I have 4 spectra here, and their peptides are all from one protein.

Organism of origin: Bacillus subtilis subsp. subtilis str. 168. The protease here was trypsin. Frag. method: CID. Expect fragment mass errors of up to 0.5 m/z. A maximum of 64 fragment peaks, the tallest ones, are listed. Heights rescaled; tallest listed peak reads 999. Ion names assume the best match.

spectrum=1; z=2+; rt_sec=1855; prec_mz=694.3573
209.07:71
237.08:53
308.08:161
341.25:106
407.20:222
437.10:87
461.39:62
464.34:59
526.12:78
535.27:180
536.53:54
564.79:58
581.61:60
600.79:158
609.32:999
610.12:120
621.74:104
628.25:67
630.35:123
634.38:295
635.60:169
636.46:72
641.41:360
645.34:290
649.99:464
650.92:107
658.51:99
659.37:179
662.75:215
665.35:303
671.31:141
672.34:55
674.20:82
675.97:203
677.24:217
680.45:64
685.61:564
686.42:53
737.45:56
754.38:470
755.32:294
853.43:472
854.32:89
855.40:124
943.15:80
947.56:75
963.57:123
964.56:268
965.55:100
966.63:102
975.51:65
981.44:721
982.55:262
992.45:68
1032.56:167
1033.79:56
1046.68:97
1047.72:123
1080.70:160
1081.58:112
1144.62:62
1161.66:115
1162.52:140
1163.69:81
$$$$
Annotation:
y11++ 609.32
y9 981.44
precursor-H2O++ 685.61
y8 853.43
y7 754.38
b12++ 649.99
b6 634.38
y7 13C 755.32
y9 13C 982.55
b4 407.20
b5 535.27
b10 1032.56
b3 308.08
b11 1161.66
y8 13C 854.32
y2-H2O 209.07
b11-NH3 1144.62
y7-NH3 737.45
ID: VAHVQVGNNLEHA
Reliability: 99%

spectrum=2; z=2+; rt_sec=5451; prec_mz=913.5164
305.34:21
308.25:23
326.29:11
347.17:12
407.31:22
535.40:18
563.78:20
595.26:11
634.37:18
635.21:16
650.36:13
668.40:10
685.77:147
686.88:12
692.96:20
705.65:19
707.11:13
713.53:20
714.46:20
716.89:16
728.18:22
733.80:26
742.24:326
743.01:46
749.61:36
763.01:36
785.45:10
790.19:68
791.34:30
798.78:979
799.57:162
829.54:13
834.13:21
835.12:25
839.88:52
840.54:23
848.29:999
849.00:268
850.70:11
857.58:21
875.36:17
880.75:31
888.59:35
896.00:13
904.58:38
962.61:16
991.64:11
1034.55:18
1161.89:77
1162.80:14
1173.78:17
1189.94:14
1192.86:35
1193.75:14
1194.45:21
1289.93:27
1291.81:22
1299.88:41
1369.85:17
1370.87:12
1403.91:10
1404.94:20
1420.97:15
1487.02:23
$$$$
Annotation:
b16++ 848.29
b15++ 798.78
b14++ 742.24
b13++ 685.77
b11 1161.89
precursor-H2O++ 904.58
y11 1192.86
b3 308.25
b4 407.31
y12 1291.81
y11 13C 1193.75
b11 13C 1162.80
ID: VAHVQVGNNLEHALLVL
Reliability: 99%

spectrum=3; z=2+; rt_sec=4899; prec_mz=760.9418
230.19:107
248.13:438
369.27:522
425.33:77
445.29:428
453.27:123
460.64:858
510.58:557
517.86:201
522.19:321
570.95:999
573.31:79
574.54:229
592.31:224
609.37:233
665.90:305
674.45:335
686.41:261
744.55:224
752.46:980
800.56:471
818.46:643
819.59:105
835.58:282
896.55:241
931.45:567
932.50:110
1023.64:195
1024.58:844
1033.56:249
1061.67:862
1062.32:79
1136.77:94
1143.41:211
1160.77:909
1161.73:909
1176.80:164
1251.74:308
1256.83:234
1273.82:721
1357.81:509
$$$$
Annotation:
b11 1160.77
b10 1061.67
y4 460.64
b12 1273.82
y2 248.13
b8 835.58
y6 686.41
b12-NH3 1256.83
b6-H2O 609.37
y9 1023.64
y2-H2O 230.19
y10 1136.77
y5 573.31
ID: VGNNLEHALLVLTK
Reliability: 99%

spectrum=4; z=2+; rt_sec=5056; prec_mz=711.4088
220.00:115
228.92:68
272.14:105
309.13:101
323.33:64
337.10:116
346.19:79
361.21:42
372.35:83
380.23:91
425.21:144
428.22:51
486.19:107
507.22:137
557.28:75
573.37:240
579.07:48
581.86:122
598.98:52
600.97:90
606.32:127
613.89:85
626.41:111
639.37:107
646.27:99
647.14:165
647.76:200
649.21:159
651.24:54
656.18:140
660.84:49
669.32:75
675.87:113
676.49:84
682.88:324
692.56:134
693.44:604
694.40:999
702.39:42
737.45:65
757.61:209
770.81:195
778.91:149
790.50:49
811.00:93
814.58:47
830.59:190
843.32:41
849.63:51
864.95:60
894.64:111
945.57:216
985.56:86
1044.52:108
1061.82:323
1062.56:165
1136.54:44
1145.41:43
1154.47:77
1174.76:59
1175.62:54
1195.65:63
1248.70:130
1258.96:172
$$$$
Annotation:
y12++ 682.88
b10 1061.82
y5 573.37
b9-NH3 945.57
y7 757.61
y8 894.64
b10-NH3 1044.52
b11 1174.76
b11 13C 1175.62
b8 849.63
y3 361.21
precursor-H2O++ 702.39
ID: GNNLEHALLVLTK
Reliability: 99%

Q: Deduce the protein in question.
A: Cyclic di-AMP receptor B (darB, O31698).

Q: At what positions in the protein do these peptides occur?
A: VAHVQVGNNLEHA (24-36), VAHVQVGNNLEHALLVL (24-40), VGNNLEHALLVLTK (29-42), GNNLEHALLVLTK (30-42).

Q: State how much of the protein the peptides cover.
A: The covered part amounts to 19 of 147 residues (13%).